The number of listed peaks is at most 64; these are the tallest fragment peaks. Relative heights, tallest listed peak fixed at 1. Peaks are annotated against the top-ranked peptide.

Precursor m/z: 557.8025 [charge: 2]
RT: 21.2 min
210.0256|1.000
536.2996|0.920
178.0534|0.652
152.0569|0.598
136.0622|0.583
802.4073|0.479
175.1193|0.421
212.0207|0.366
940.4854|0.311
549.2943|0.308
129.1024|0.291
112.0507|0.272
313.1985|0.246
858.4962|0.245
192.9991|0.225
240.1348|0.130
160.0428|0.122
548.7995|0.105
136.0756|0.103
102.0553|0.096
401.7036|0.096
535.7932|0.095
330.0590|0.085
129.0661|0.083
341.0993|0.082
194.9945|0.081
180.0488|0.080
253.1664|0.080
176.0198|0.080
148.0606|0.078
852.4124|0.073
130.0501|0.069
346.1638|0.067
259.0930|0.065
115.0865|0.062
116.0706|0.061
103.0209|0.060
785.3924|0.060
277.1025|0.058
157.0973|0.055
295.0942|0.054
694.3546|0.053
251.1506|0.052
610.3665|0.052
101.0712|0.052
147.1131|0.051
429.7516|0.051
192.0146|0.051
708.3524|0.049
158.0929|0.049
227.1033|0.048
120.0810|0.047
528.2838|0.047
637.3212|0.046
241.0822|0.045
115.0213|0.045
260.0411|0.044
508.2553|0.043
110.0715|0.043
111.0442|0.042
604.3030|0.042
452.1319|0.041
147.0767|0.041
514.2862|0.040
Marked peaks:
- 129.1024: a1
- 157.0973: b1
- 158.0929: y1-NH3
- 175.1193: y1
- 313.1985: b2
- 401.7036: y7++
- 548.7995: precursor-H2O++
- 549.2943: precursor-NH3++
- 604.3030: y5
- 610.3665: b5
- 802.4073: y7
- 940.4854: b8
Sequence: [Carbamyl]-LRPTVTNDR 0.80
Observed mass: 1113.590 Da

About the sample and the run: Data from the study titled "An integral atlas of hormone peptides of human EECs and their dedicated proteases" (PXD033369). The material is from Homo sapiens. Sample conditions: genotype: PCSK1 and PCSK2 double knockout. Enzyme: trypsin. Instrument for these spectra: Orbitrap Exploris 480.